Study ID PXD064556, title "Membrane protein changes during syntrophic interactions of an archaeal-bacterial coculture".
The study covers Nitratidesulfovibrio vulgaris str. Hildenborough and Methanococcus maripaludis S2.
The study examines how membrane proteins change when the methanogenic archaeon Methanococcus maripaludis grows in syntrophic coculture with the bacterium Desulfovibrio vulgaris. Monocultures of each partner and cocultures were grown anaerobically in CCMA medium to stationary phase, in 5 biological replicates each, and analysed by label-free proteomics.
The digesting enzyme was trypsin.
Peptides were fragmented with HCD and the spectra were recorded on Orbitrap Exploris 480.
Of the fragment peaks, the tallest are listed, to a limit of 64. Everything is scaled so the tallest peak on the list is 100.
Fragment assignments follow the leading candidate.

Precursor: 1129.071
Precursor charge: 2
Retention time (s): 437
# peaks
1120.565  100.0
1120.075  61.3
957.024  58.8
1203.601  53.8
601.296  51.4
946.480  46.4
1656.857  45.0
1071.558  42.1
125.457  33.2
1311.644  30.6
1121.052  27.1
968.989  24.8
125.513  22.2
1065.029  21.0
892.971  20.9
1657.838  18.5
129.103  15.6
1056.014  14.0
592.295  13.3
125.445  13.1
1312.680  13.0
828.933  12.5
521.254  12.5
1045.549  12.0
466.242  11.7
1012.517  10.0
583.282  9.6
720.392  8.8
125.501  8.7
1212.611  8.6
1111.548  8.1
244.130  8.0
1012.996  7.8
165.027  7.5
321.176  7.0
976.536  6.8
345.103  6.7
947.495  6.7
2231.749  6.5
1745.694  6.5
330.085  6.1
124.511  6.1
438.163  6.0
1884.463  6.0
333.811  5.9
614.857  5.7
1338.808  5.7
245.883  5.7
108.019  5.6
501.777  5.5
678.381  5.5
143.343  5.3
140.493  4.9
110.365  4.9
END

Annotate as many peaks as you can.
321.176 y3+ +SSK
521.254 y5+ +AE
592.295 y6+ +A
720.392 y7+ +K
946.480 y9+ +PE
1045.549 y10+ +V
1656.857 y15+
828.933 y15++
892.971 y16++ +K
957.024 y17++ +K
1071.558 y19++ +ND
345.103 b3+ +DND
601.296 b5+ +KK
1311.644 b11+
968.989 b17++
1012.517 b18++ +S
1056.014 b19++ +S
129.103 y1-H2O+
583.282 b5-H2O+
1120.075 parent-H2O++
1120.565 parent-NH3++
244.130 int. DK

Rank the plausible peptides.
DNDKKPKQEEVPEKAAESSK 99%

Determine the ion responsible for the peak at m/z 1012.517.
The annotation at m/z 1012.517 is b18++, which stands for the first 18 residues (DNDKKPKQEEVPEKAAES), charge 2+.

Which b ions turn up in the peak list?
b3, b5, b11, b17, b18 and b19.